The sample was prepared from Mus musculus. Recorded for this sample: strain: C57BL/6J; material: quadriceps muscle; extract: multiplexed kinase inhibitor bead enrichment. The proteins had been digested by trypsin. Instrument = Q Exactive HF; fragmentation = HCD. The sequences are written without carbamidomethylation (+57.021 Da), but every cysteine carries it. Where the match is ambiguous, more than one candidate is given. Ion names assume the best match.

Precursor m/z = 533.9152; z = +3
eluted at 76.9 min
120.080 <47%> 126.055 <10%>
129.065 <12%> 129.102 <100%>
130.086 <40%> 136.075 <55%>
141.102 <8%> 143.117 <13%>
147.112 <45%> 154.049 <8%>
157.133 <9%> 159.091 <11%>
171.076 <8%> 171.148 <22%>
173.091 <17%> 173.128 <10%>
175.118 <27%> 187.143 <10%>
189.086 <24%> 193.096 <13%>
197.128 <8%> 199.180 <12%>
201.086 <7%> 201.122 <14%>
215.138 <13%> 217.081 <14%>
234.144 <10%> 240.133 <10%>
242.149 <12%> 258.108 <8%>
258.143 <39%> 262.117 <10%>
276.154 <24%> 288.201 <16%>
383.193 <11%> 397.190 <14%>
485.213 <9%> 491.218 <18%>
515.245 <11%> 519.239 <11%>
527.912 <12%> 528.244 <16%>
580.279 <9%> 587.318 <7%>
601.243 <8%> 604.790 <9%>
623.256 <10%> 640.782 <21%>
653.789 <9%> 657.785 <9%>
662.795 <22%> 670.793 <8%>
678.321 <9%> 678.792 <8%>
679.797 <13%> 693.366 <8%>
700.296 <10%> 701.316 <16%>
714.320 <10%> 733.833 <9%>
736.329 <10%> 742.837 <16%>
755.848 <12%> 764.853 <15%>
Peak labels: 129.065: b2 | 129.102: y1-H2O | 130.086: y1-NH3 | 147.112: y1 | 242.149: b3 | 258.143: y2-H2O | 276.154: y2 | 527.912: parent-H2O^3+ | 528.244: parent-NH3^3+ | 623.256: y10^2+ | 653.789: b12-H2O^2+ | 662.795: b12^2+ | 670.793: y11-H2O^2+ | 678.321: y5 | 679.797: y11^2+ | 755.848: y13-H2O^2+ | 764.853: y13^2+
ID: AGLLGTLEEMRDEK, carrying a calcium ion in place of two protons (+37.947 Da) at an undetermined site [probable]
Protein's organism: Mus musculus